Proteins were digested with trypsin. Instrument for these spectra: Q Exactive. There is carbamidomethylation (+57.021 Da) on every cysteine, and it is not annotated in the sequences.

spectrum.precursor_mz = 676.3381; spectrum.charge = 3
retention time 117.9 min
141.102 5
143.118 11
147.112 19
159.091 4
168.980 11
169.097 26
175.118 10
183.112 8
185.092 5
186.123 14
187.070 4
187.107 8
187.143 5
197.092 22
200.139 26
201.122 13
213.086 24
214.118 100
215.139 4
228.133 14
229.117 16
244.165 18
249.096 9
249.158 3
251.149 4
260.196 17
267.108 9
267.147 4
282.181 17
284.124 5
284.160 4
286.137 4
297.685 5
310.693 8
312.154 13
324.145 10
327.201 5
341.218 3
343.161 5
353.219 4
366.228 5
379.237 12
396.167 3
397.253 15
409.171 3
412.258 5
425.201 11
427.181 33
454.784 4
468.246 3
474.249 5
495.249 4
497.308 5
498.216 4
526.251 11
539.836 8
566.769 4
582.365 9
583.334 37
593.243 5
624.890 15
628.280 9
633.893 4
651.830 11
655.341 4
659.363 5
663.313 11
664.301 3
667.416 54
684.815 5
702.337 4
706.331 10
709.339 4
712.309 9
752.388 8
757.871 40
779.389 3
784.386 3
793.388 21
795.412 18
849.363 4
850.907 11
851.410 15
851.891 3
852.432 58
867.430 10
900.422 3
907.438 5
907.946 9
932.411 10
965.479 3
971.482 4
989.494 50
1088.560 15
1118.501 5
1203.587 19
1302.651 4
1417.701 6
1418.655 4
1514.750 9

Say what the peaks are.
y1+ +K: 147.112
y2+ +L: 260.196
y3+ +H: 397.253
y4+ +W: 583.334
y6+ +PD: 795.412
y7+ +G: 852.432
y8+ +H: 989.494
y8++: 495.249
y9+ +V: 1088.560
y10+ +D: 1203.587
y11+ +V: 1302.651
y11++: 651.830
y12++ +D: 709.339
y13++ +P: 757.871
y14++ +A: 793.388
y15++ +D: 850.907
y16++ +I: 907.438
b2+ +VN: 214.118
b3+ +I: 327.201
y8-H2O+: 971.482
y14-H2O++: 784.386
b2-NH3+: 197.092
b4-NH3+: 425.201
a2+: 186.123
internal-AP-CO: 141.102
internal-AP: 169.097
internal-PD-CO: 185.092
internal-DA: 187.070
internal-NI-CO: 200.139
internal-ID-CO: 201.122
internal-PD: 213.086
internal-NI: 228.133
internal-ID: 229.117
internal-HL: 251.149
internal-DAP: 284.124
internal-PDV: 312.154
internal-WH: 324.145
internal-NID: 343.161
internal-PDVD: 427.181
internal-PDVDV: 526.251
imm W: 159.091
y15++ isotope: 851.410
y16++ isotope: 907.946

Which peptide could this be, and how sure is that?
VNIDAPDVDVHGPDWHLK
Certainty: 99%
Alternatives: none